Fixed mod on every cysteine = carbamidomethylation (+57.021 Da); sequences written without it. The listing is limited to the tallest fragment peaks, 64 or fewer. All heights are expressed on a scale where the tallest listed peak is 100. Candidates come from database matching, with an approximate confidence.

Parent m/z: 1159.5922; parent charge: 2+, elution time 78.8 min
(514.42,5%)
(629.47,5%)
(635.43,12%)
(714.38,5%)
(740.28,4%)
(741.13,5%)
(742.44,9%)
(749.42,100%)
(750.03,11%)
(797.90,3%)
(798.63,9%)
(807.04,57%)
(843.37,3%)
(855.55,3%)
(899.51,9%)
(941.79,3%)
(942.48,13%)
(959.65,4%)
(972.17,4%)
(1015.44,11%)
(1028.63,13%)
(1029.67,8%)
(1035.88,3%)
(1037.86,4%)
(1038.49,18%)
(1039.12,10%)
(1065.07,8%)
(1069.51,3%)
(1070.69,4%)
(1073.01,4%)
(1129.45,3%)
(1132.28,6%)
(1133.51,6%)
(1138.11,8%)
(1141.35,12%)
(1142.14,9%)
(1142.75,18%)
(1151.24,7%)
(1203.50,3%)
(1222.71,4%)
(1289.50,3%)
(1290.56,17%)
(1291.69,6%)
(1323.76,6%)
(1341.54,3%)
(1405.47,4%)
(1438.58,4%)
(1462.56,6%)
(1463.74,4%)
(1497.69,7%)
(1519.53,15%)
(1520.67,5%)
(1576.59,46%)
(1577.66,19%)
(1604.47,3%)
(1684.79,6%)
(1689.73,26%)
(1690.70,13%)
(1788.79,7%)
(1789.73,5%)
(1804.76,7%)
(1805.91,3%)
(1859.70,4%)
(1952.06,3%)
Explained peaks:
* 514.42 = y4
* 714.38 = y6 +AE
* 843.37 = y7 +E
* 1203.50 = y10 +ACE
* 1290.56 = y11 +S
* 1405.47 = y12 +D
* 1462.56 = y13 +G
* 1519.53 = y14 +G
* 1576.59 = y15 +G
* 1689.73 = y16 +I
* 1788.79 = y17 +V
* 1859.70 = y18 +A
* 629.47 = b6
* 742.44 = b7 +I
* 1028.63 = b11
* 1804.76 = b18
* 1029.67 = b11 isotope
* 1291.69 = y11 isotope
* 1463.74 = y13 isotope
* 1520.67 = y14 isotope
* 1577.66 = y15 isotope
* 1690.70 = y16 isotope
* 1789.73 = y17 isotope
* 1805.91 = b18 isotope
Potential peptides: {"NK(+6.02)PLAVIGGGDSACEEAEFLTK(+6.02)": "99%"}
Modified residues: a heavy SILAC label on K2 and a heavy SILAC label on K22 | Monoisotopic mass: 2317.1663 Da | Error: +1.5 ppm | Matched intensity: 37% | Cleavages seen: 12 of 21 | Residues the ladder does not order: N1-L4, A13-E15, A17-E18, F19-K22

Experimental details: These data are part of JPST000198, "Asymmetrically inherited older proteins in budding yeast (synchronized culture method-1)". Sample source (organism): Saccharomyces cerevisiae. Sample details: material: daughter cells; treatment: alpha-factor synchronization; time: one cell cycle after G1 release; fraction: fraction 5. Proteolysis was carried out with trypsin. Instrument of acquisition: LTQ Orbitrap. Fragments were measured at unit resolution, so match them within 0.5 m/z.